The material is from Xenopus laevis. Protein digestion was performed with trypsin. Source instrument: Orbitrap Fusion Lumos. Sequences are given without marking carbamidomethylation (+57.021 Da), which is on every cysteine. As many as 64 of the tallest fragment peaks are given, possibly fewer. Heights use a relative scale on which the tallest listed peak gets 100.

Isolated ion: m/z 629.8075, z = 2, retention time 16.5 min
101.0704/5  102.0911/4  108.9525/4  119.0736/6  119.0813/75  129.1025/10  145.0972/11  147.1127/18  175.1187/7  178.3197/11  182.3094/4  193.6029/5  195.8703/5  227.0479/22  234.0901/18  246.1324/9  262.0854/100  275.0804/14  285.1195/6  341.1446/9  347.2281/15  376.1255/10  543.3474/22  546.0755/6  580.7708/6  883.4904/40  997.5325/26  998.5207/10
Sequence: TCNPENPVSIK
Match probability: 0.99
Alternatives: -
Chemical formula: C52H87N15O19S; Precursor mass error: -1.5 ppm; Share of listed intensity explained: 59%; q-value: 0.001; Stretches of unproven order: T1-C2, P4-N6, P7-V8, S9-I10
Annotation: 129.1025 [y1-H2O], 147.1127 [y1], 234.0901 [a2], 262.0854 [b2], 275.0804 [internal CN], 341.1446 [internal NPE], 347.2281 [y3], 376.1255 [b3], 543.3474 [y5], 883.4904 [y8], 997.5325 [y9]